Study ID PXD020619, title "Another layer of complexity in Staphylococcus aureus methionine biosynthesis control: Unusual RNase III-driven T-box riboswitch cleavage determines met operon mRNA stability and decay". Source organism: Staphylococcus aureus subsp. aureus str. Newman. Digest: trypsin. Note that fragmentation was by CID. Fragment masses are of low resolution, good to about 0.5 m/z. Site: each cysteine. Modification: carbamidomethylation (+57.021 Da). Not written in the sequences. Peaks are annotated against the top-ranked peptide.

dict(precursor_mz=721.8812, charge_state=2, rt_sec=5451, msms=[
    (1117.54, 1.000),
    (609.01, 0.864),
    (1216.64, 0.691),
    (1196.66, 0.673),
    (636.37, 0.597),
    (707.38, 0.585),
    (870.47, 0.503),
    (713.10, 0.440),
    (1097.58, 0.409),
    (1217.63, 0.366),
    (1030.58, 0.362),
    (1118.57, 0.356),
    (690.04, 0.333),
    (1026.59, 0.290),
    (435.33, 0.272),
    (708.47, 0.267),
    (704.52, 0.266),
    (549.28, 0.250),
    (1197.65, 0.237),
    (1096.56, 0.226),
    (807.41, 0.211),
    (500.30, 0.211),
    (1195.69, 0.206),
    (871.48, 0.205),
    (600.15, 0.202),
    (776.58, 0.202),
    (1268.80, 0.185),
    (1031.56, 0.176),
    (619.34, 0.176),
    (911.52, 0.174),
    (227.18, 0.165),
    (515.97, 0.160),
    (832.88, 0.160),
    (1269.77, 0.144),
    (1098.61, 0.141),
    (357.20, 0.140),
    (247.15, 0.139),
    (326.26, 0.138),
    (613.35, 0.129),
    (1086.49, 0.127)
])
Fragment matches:
mz,ion
435.33,y3
549.28,y4
636.37,y5
707.38,y6
870.47,y7
1030.58,y8
515.97,y8^2
1117.54,y9
1216.64,y10
609.01,y10^2
227.18,b2
326.26,b3
807.41,b7
1268.80,b11
619.34,y5-NH3
713.10,prec-H2O^2
708.47,y6+i
871.48,y7+i
1031.56,y8+i
1118.57,y9+i
1217.63,y10+i
1269.77,b11+i
Ranked matches:
- LIVSCYASNFIR (90%)
PTMs: only the fixed ones; Calculated mass: 1441.7388 Da; Explained intensity: 66%; Bonds covered: 9 of 11; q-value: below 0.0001; From protein: Ribonuclease J 2 (rnj2, Q99UJ7); Residues: 229-240; Species: Staphylococcus aureus; Measured neutral mass: 1441.748 Da; Stretches of unproven order: F10-I11